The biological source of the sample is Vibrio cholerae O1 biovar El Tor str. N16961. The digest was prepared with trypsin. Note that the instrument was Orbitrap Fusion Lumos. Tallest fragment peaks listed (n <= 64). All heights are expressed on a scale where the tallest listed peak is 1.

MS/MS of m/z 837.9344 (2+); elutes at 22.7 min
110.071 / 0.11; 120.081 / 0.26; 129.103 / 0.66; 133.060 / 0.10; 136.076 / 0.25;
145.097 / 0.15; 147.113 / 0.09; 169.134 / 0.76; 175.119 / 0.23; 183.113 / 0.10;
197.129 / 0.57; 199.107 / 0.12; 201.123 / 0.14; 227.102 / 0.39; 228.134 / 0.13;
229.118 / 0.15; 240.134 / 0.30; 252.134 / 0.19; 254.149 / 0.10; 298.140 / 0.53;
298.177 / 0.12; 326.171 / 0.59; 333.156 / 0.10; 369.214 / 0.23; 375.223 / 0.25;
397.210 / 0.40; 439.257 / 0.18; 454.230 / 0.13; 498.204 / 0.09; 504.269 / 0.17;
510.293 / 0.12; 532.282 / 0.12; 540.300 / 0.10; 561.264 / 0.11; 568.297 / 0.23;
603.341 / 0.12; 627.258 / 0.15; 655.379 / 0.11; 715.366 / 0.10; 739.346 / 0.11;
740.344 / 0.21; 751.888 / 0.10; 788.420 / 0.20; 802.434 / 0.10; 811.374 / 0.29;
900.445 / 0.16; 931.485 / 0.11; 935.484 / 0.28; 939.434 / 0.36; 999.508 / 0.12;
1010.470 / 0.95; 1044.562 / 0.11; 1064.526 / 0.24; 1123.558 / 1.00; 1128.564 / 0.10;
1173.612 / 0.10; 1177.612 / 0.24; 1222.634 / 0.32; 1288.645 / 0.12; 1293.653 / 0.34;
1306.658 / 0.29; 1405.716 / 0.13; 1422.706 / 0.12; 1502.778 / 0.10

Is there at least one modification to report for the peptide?
No, none to report.

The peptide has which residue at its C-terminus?
Aspartate (D)

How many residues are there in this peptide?
Residues: 15.

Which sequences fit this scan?
ATPVELEFGQVEKLD [0.99]

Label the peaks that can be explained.
120.081,immonium F
145.097,a2
229.118,y2-H2O
252.134,b3-H2O
298.177,internal TPV
326.171,internal PVE
333.156,internal FGQ
369.214,b4
375.223,y3
439.257,internal PVEL
504.269,y4
568.297,internal PVELE
603.341,y5
715.366,internal PVELEF
751.888,y13++
788.420,y7
935.484,y8
1064.526,y9
1177.612,y10
1288.645,y11-H2O
1306.658,y11
1405.716,y12
1502.778,y13

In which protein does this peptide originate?
Transcription termination/antitermination protein NusG (nusG, Q9KV35), residues 168 to 182.

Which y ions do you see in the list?
y3, y4, y5, y7, y8, y9, y10, y11, y12 and y13.

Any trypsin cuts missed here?
The missed-cleavage count is 1, with no cut after K13.